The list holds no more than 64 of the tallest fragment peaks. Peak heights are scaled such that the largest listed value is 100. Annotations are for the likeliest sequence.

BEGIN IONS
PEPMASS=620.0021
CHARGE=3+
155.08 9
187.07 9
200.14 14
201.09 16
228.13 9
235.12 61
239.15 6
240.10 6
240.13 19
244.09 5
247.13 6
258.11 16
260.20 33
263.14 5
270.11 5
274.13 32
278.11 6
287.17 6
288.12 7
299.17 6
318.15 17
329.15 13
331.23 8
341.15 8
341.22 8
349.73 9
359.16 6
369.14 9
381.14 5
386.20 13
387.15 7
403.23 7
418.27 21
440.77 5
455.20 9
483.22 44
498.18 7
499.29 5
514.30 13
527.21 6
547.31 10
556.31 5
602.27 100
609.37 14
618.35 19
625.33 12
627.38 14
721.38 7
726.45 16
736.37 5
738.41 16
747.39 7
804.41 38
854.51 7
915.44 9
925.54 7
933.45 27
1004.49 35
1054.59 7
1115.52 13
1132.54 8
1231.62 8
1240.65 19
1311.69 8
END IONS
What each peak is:
260.20 → y2 +KL
331.23 → y3 +A
418.27 → y4 +S
547.31 → y5 +E
618.35 → y6 +A
747.39 → y7 +E
804.41 → y8 +G
933.45 → y9 +E
1004.49 → y10 +A
1132.54 → y11 +Q
1231.62 → y12 +V
386.20 → b3 +KQE
514.30 → b4 +K
627.38 → b5 +I
726.45 → b6 +V
854.51 → b7 +Q
925.54 → b8 +A
1054.59 → b9 +E
556.31 → b10(2+) +G
1240.65 → b11 +E
1311.69 → b12 +A
915.44 → y9-H2O
1115.52 → y11-NH3
239.15 → b2-H2O
240.13 → b2-NH3
609.37 → b5-H2O
187.07 → int. EG
200.14 → int. AK
201.09 → int. AE
228.13 → int. VQ
240.10 → int. QE-H2O
258.11 → int. QE
270.11 → int. AES-H2O
287.17 → int. SAK
288.12 → int. AES
299.17 → int. VQA
341.22 → int. IVQ
359.16 → int. AESA
387.15 → int. AEGE
499.29 → int. QEKI
Call: KQEKIVQAEGEAESAKL
Match probability: 99%
Modifications: none | Chemical formula: C79H136N22O29 | Precursor error: +0.1 ppm | Share of listed intensity explained: 56% | Backbone bonds with an ion: 13 of 16 | Measured neutral mass: 1856.984 Da | Termini: one end was not made by the enzyme | Residues the ladder does not order: K1-E3, K16-L17

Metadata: Organism: Caenorhabditis elegans. The sample: strain: syp-4::ha(ie29); gfp::cosa-1(meIs8); genotype: HA-tagged SYP-4, GFP-tagged COSA-1; material: meiotic nuclei from germline; time: young adult (48 hours after L1); medium: peptone-enriched nematode growth medium with E. coli OP50; treatment: bait: anti-HA antibody (SYP-4::HA); extract: anti-HA immunoprecipitation, in-gel digestion. Protease used: chymotrypsin.